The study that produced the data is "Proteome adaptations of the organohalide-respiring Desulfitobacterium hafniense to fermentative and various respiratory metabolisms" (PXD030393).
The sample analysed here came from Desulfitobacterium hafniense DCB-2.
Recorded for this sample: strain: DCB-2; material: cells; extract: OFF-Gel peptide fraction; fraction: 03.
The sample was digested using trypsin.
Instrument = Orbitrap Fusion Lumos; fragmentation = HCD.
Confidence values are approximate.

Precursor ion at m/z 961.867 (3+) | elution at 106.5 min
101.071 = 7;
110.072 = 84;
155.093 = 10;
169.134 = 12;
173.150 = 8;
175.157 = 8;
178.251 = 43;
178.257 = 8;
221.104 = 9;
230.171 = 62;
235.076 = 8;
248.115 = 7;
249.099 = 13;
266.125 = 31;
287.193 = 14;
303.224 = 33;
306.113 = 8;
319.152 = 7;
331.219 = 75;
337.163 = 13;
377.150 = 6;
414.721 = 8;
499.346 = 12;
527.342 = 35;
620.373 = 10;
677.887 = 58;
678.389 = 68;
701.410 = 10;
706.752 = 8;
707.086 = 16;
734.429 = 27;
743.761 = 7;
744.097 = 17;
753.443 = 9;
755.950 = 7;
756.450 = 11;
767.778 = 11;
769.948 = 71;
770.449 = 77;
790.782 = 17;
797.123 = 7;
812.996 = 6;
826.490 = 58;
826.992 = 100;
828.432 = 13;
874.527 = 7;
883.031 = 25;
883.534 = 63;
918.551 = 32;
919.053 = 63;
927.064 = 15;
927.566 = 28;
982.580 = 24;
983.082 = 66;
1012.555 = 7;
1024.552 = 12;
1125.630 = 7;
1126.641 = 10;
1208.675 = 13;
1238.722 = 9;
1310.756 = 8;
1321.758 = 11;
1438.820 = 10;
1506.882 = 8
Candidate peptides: {"(tmt)-TPVPEK(tmt)EDLALLAQHQASM(ox)AIF": "80%", "(tmt)-TPVPEK(tmt)EDLALLAQH(ox)QASMAIF": "15%"}
Protein match: Precorrin-4 C11-methyltransferase (Dhaf_1298, B8G236)
Protein positions: 151-172
Species: Desulfitobacterium hafniense
Observed mass: 2882.579 Da
Ion assignments, assuming the first: immonium Q at 101.071, immonium H at 110.072, cleaved tag at 230.171, a1 at 303.224, int. ASM(ox) at 306.113, b1 at 331.219, int. AQH at 337.163, int. ASM(ox)A at 377.150, a3 at 499.346, b3 at 527.342, b7 2+ at 620.373, b8 2+ at 677.887, b8 2+ isotope at 678.389, b9 2+ at 734.429, b5 at 753.443, b10 2+ at 769.948, b10 2+ isotope at 770.449, b11 2+ at 826.490, b11 2+ isotope at 826.992, int. PEK(tmt)ED at 828.432, b12-NH3 2+ at 874.527, b12 2+ at 883.031, b13 2+ at 918.551, b13 2+ isotope at 919.053, b14 2+ at 982.580